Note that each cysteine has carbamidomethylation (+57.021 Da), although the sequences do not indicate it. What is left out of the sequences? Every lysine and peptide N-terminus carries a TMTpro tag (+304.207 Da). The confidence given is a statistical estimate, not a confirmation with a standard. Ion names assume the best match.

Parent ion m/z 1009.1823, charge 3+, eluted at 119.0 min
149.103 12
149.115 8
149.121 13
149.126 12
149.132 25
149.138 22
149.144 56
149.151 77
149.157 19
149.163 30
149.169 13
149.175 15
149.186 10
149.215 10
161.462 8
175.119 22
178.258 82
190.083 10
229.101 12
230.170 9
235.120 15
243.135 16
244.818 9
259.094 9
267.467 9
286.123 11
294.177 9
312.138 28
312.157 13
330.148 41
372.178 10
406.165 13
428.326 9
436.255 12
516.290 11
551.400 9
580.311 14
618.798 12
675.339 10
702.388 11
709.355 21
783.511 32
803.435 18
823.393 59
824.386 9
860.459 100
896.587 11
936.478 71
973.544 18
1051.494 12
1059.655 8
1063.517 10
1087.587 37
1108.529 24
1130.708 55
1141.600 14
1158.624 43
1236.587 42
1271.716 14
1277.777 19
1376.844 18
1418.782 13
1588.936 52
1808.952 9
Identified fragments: 860.459 = y8, 936.478 = b6, 823.393 = b5, 1158.624 = y11, 1236.587 = b9, 1087.587 = y10, 1108.529 = b8, 175.119 = y1, 709.355 = b4, 803.435 = y7, 973.544 = y9, 1141.600 = y11-NH3, 1271.716 = y12, 580.311 = b3, 1418.782 = y13, 436.255 = b1, 702.388 = y6, 516.290 = y4, 372.178 = internal LEE
Top hit: MGSENLN[Deamidated]GQLEEFLANIGTSVQNVR
Certainty: high, 98%
Modifications: deamidation on N7
Elemental formula: C122[13C]7H210N34[15N]2O45S
Mass error: +3.4 ppm
Bonds covered: 17 of 24
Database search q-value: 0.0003
From protein: DCC-interacting protein 13-alpha (Appl1, Q8K3H0)
Order not shown by the fragments: G2-S3, N7-G8, L10-E12, S20-V21, Q22-V24

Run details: organism=Mus musculus. Sample conditions: material: heart. The peptides come from proteins digested with trypsin. Setup: Orbitrap Fusion Lumos, HCD.